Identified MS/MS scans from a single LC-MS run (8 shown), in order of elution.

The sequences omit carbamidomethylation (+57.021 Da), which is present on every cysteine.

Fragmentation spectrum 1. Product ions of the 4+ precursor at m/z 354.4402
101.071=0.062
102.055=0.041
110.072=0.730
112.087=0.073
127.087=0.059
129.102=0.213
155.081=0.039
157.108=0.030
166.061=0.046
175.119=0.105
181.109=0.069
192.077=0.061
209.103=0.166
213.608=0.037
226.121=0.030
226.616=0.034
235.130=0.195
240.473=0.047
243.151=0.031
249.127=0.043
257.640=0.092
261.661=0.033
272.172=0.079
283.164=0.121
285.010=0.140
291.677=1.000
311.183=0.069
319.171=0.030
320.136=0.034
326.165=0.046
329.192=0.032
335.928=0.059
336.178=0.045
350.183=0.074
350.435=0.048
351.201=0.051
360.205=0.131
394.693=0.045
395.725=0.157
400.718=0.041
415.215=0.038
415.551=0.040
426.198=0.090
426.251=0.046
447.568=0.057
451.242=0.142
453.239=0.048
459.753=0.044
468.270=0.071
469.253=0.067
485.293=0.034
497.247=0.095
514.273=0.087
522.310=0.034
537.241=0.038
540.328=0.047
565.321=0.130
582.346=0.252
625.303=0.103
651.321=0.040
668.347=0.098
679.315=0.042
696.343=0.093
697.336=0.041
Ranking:
- GPRDAQAHPGRPR (prob. 0.99)
PTMs: none
Monoisotopic mass: 1413.7338 Da
Precursor error: -1.5 ppm
Protein match: Lysosomal alpha-glucosidase (GAA, P10253)
Species: Homo sapiens
Neutral mass: 1413.732 Da
Residues the ladder does not order: G10-R11
Interpreted peaks: Imm-Q at 101.071, Imm-H at 110.072, Imm-R-NH3 at 112.087, a2 at 127.087, b2 at 155.081, y1-H2O at 157.108, y1 at 175.119, AH-CO internal at 181.109, AH internal at 209.103, b4(2+) at 213.608, y6(3+) at 240.473, y4(2+) at 243.151, b5(2+) at 249.127, y2 at 272.172, y5-NH3(2+) at 283.164, y5(2+) at 291.677, b3 at 311.183, prec-NH3(4+) at 350.183, prec-NH3(4+)+i at 350.435, y6(2+) at 360.205, y7(2+) at 395.725, y8-NH3(2+) at 451.242, y12(3+) at 453.239, y8(2+) at 459.753, y4-NH3 at 468.270, a5 at 469.253, y4 at 485.293, b5 at 497.247, y5-NH3 at 565.321, y5 at 582.346, b6 at 625.303, a7 at 668.347, b7-NH3 at 679.315, b7 at 696.343

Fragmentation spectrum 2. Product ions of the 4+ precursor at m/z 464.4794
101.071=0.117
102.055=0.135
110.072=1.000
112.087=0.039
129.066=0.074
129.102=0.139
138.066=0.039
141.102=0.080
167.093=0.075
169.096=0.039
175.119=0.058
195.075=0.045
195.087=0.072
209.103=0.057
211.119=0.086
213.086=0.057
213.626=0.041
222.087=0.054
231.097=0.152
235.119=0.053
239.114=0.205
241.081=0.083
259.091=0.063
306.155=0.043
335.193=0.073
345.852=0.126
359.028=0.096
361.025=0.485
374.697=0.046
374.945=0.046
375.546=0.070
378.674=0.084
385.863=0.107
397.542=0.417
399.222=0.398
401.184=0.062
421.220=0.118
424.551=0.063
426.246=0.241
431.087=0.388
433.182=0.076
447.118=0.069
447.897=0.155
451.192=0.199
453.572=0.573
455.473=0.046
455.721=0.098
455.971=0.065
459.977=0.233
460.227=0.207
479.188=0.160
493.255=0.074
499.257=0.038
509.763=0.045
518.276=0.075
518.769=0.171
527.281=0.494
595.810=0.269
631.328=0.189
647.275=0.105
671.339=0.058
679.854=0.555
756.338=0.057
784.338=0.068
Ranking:
- EETHPAHQQGASRPGPR (prob. 0.99)
PTMs: none
Monoisotopic mass: 1853.8881 Da
Precursor error: +0.2 ppm
Protein match: Lysosomal alpha-glucosidase (GAA, P10253)
Species: Homo sapiens
Neutral mass: 1853.888 Da
Residues the ladder does not order: G10-A11, S12-R13, P14-P16
Interpreted peaks: Imm-Q at 101.071, a1 at 102.055, Imm-H at 110.072, Imm-R-NH3 at 112.087, GA internal at 129.066, PA-CO internal at 141.102, PA internal at 169.096, y1 at 175.119, AH internal at 209.103, TH-CO internal at 211.119, y4(2+) at 213.626, a2 at 231.097, HP internal at 235.119, TH internal at 239.114, b2-H2O at 241.081, b2 at 259.091, HPA internal at 306.155, y6(2+) at 335.193, y14(4+) at 374.697, y14(4+)+i at 374.945, y11(3+) at 397.542, y8(2+) at 399.222, y12(3+) at 421.220, y4 at 426.246, y13(3+) at 453.572, prec-H2O(4+) at 459.977, prec-NH3(4+) at 460.227, b4-H2O at 479.188, y14(3+) at 499.257, y10-H2O(2+) at 518.276, y10-NH3(2+) at 518.769, y10(2+) at 527.281, y11(2+) at 595.810, y12(2+) at 631.328, b6-H2O at 647.275, y13-NH3(2+) at 671.339, y13(2+) at 679.854, b7-H2O at 784.338

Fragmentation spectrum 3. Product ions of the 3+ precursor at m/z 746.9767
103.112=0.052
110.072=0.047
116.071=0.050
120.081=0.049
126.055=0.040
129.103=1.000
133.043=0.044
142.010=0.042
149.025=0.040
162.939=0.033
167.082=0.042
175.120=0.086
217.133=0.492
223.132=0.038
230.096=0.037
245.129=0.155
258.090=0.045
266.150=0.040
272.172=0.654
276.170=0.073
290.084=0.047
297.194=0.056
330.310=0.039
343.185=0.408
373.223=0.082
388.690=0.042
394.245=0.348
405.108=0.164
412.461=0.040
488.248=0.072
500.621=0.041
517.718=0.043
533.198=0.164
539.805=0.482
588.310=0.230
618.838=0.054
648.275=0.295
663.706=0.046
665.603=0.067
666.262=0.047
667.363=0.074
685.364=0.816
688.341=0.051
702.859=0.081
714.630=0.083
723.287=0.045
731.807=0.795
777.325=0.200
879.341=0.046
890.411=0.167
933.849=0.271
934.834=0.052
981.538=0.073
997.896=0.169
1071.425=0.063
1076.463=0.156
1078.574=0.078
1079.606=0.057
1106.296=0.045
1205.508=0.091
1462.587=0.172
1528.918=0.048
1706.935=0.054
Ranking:
- PFKCEDPCEGENKCSEPR (prob. 0.99)
PTMs: only the fixed ones
Monoisotopic mass: 2237.9140 Da
Precursor error: -2.6 ppm
Protein match: A-kinase anchor protein 4 (AKAP4, Q5JQC9)
Species: Homo sapiens
Neutral mass: 2237.908 Da
Residues the ladder does not order: C4-D6, P7-C8, G10-E11, S15-E16
Interpreted peaks: Imm-F at 120.081, Imm-C(cam) at 133.043, y1 at 175.120, a2 at 217.133, PC-CO internal at 230.096, b2 at 245.129, PC internal at 258.090, y2 at 272.172, FK internal at 276.170, b3 at 373.223, y6(2+) at 388.690, CED internal at 405.108, y4 at 488.248, KCED internal at 533.198, y5 at 648.275, y16(3+) at 665.603, b11-H2O(2+) at 666.262, y17(3+) at 714.630, b12-H2O(2+) at 723.287, y12(2+) at 731.807, b6 at 777.325, y7 at 890.411, y15(2+) at 933.849, y16(2+) at 997.896, y17(2+) at 1071.425, y9 at 1076.463, y10 at 1205.508, y12 at 1462.587

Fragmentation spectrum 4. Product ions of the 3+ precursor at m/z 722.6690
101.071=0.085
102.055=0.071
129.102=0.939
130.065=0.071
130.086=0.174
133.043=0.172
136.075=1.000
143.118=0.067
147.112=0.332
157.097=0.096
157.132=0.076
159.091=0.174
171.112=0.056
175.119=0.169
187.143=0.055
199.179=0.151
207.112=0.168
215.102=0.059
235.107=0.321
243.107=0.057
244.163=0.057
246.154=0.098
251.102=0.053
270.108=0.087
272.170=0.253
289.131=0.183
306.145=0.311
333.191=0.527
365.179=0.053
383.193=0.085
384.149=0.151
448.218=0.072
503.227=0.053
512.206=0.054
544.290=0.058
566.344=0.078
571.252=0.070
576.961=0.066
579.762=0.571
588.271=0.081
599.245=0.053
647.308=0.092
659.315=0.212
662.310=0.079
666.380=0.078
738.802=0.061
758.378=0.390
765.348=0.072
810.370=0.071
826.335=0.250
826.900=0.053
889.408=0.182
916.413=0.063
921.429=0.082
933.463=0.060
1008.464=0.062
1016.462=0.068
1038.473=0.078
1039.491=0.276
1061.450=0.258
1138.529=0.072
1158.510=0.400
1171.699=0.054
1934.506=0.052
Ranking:
- GVCKVDVYSPGDNQAQDWK (prob. 0.99)
PTMs: only the fixed ones
Monoisotopic mass: 2164.9848 Da
Precursor error: +0.2 ppm
Protein match: A-kinase anchor protein 3 (AKAP3, O75969)
Species: Homo sapiens
Neutral mass: 2164.985 Da
Residues the ladder does not order: G1-V2, C3-V5, G11-D12, N13-Q14, A15-Q16
Interpreted peaks: Imm-Q at 101.071, a2 at 129.102, y1-NH3 at 130.086, Imm-C(cam) at 133.043, Imm-Y at 136.075, y1 at 147.112, b2 at 157.097, Imm-W at 159.091, VD internal at 215.102, NQ internal at 243.107, YS internal at 251.102, PGD internal at 270.108, a3 at 289.131, y2 at 333.191, PGDN internal at 384.149, y3 at 448.218, CKVD internal at 503.227, PGDNQ internal at 512.206, b5 at 544.290, y10-NH3(2+) at 571.252, y10(2+) at 579.762, y5 at 647.308, b6 at 659.315, b7 at 758.378, y7 at 889.408, y16-H2O(2+) at 916.413, b8 at 921.429, b9 at 1008.464, y9 at 1061.450, y10 at 1158.510

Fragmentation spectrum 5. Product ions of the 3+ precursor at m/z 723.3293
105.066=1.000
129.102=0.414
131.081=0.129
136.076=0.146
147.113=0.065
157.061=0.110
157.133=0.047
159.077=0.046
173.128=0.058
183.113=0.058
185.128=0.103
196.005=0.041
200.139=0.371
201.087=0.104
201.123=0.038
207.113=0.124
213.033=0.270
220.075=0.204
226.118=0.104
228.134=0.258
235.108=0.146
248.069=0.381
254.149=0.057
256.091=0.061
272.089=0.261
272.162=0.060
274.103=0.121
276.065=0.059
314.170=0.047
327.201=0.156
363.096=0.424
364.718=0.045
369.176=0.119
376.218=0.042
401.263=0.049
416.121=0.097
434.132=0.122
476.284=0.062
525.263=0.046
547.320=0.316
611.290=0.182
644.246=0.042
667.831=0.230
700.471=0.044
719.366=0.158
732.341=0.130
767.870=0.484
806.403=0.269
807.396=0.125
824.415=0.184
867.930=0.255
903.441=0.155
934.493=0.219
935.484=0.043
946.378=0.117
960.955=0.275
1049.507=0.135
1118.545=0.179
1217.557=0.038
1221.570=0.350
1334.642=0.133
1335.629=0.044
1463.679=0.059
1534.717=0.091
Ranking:
- SCDASLAELGDDKSGDASRLT (prob. 0.99)
PTMs: only the fixed ones
Monoisotopic mass: 2166.9699 Da
Precursor error: -1.8 ppm
Protein match: A-kinase anchor protein 3 (AKAP3, O75969)
Species: Homo sapiens
Neutral mass: 2166.966 Da
Residues the ladder does not order: S1-C2, G10-D11, G15-D16, S18-T21
Interpreted peaks: AS-CO internal at 131.081, LA-CO internal at 157.133, AS internal at 159.077, SL-CO internal at 173.128, SL-H2O internal at 183.113, LA internal at 185.128, AE internal at 201.087, SL internal at 201.123, a2 at 220.075, b2 at 248.069, ASL-H2O internal at 254.149, DAS-H2O internal at 256.091, ASL internal at 272.162, DAS internal at 274.103, CD internal at 276.065, LAE internal at 314.170, b3 at 363.096, b4-H2O at 416.121, b4 at 434.132, y4 at 476.284, y10(2+) at 525.263, y5 at 547.320, y12(2+) at 611.290, y13(2+) at 667.831, y7 at 719.366, y14(2+) at 732.341, y15(2+) at 767.870, y8 at 806.403, y16(2+) at 824.415, y17(2+) at 867.930, y18(2+) at 903.441, y9 at 934.493, y19(2+) at 960.955, y10 at 1049.507, y12 at 1221.570, y13 at 1334.642, y14 at 1463.679, y15 at 1534.717

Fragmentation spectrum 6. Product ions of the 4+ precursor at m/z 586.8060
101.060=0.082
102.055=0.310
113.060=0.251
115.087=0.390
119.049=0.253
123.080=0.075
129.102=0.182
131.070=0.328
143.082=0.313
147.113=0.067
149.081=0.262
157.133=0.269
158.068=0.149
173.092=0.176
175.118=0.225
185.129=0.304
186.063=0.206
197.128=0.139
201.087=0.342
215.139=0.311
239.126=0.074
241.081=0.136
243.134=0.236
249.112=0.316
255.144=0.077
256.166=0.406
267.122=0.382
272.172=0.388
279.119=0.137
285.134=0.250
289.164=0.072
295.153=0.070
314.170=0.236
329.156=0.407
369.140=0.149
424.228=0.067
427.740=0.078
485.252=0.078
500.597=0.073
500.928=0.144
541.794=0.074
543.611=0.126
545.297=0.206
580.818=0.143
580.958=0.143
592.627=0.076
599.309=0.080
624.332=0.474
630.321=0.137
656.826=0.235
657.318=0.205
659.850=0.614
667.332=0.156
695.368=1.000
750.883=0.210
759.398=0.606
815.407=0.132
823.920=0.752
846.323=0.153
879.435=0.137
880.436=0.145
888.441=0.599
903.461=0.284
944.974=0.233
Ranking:
- AALAELEEQAASANKPNFRGTR (prob. 0.99)
PTMs: none
Monoisotopic mass: 2343.1931 Da
Precursor error: +0.8 ppm
Protein match: A-kinase anchor protein 4 (AKAP4, Q5JQC9)
Species: Homo sapiens
Neutral mass: 2343.195 Da
Residues the ladder does not order: A4-E5, N14-K15, P16-T21
Interpreted peaks: Imm-E at 102.055, a2 at 115.087, b2 at 143.082, AL-CO internal at 157.133, AE-CO internal at 173.092, y1 at 175.118, AL internal at 185.129, AE internal at 201.087, EL-CO internal at 215.139, EL internal at 243.134, b3 at 256.166, LAE internal at 314.170, y7(2+) at 424.228, y9(2+) at 545.297, y10(2+) at 580.818, y16(3+) at 592.627, y11(2+) at 624.332, y17(3+) at 630.321, y12(2+) at 659.850, y13(2+) at 695.368, y14-NH3(2+) at 750.883, y14(2+) at 759.398, y15-NH3(2+) at 815.407, y15(2+) at 823.920, y16-H2O(2+) at 879.435, y16(2+) at 888.441, y17(2+) at 944.974

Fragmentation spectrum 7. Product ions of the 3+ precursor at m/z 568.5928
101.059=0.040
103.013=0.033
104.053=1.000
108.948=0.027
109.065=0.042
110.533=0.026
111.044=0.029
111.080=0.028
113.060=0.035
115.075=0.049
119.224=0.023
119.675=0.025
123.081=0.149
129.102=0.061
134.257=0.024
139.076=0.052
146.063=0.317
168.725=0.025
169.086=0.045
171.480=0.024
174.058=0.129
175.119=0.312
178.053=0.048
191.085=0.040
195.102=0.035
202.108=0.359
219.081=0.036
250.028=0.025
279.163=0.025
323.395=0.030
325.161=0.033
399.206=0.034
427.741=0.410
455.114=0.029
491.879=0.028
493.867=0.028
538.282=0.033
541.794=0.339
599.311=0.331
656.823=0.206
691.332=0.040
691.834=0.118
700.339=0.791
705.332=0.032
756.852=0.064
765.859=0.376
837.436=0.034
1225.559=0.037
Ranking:
- [Acetyl]-MMSDDIDWLRSHR (prob. 0.99)
PTMs: acetylation on the N-terminus
Monoisotopic mass: 1702.7556 Da
Precursor error: +0.6 ppm
Protein match: A-kinase anchor protein 4 (AKAP4, Q5JQC9)
Species: Homo sapiens
Neutral mass: 1702.757 Da
Residues the ladder does not order: I6-D7, W8-R10, S11-H12
Interpreted peaks: Imm-M at 104.053, a1 at 146.063, b1 at 174.058, y1 at 175.119, MS-CO internal at 191.085, MS internal at 219.081, y3 at 399.206, y6(2+) at 427.741, y4-NH3 at 538.282, y8(2+) at 541.794, y9(2+) at 599.311, y10(2+) at 656.823, y11-H2O(2+) at 691.332, y11(2+) at 700.339, y12-H2O(2+) at 756.852, y12(2+) at 765.859

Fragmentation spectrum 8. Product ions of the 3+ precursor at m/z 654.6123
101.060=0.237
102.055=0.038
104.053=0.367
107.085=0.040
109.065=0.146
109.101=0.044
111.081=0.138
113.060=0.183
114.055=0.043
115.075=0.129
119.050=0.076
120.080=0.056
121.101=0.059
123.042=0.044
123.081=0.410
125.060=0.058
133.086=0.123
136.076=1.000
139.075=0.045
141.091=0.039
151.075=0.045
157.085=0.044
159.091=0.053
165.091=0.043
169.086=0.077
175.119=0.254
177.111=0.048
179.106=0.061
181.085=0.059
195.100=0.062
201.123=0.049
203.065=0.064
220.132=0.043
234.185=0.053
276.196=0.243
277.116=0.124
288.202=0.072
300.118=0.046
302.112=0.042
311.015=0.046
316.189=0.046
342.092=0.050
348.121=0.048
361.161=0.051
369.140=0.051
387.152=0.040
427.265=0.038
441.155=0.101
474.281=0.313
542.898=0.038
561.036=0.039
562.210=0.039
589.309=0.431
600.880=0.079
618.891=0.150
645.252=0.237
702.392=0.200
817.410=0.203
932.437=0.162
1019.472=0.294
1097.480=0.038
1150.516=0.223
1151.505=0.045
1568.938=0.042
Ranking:
- [Acetyl]-AYSDTTMMSDDIDWLR (prob. 0.99)
PTMs: acetylation on the N-terminus
Monoisotopic mass: 1960.8183 Da
Precursor error: -1.6 ppm
Protein match: A-kinase anchor protein 4 (AKAP4, Q5JQC9)
Species: Homo sapiens
Neutral mass: 1960.815 Da
Residues the ladder does not order: S3-M7
Interpreted peaks: Imm-M at 104.053, b1 at 114.055, Imm-Y at 136.076, Imm-W at 159.091, y1 at 175.119, SD internal at 203.065, b2 at 277.116, y2 at 288.202, DW internal at 302.112, y3 at 474.281, b5-H2O at 562.210, y4 at 589.309, y5 at 702.392, y6 at 817.410, y7 at 932.437, y8 at 1019.472, y9 at 1150.516

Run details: Material from Homo sapiens was analysed. How were the ions fragmented? By HCD.